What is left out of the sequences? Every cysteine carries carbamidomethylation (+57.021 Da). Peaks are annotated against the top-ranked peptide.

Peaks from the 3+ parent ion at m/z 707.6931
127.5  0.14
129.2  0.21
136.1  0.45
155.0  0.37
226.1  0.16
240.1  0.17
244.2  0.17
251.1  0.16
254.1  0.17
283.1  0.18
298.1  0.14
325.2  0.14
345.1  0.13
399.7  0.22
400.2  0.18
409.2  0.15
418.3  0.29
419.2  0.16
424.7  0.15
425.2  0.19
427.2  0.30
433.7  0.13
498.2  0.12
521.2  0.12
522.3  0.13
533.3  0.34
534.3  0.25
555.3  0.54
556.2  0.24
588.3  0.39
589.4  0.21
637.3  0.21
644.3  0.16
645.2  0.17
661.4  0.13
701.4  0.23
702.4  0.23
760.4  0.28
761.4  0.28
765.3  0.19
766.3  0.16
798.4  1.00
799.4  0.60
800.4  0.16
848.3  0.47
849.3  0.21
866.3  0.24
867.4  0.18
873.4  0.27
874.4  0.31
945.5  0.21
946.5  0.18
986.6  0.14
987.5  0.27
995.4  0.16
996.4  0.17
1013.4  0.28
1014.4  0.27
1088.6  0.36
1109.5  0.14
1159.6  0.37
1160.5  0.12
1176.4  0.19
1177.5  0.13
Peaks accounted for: imm Y (136.1), y2-H2O (226.1), y2 (244.2), b2 (251.1), y7++ (399.7), b7++ (433.7), b8-H2O++ (498.2), y9++ (555.3), y5 (588.3), b5 (637.3), y6 (701.4), b6 (765.3), y7 (798.4), y7 13C (799.4), b7-H2O (848.3), b7 (866.3), y8 (945.5), b8-H2O or y16-H2O++ (995.4), b8 (1013.4), b9 (1176.4), b9 13C (1177.5)
Putative peptide: IHEQEQTFYFPLSEKPK
ID confidence: secure
Modifications: none
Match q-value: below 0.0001
Species: Trichodesmium erythraeum
Neutral mass: 2120.057 Da
Order taken from the database: I1-H2, E3-E5, S13-K15, P16-K17

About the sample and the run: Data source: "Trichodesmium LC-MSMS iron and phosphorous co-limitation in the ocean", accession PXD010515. Sample: Trichodesmium erythraeum IMS101. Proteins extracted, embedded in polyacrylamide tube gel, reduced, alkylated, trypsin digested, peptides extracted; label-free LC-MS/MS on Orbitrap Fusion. The digestion used trypsin. Mass spectrometer used: Orbitrap Fusion. Fragment masses are of low resolution, good to about 0.5 m/z.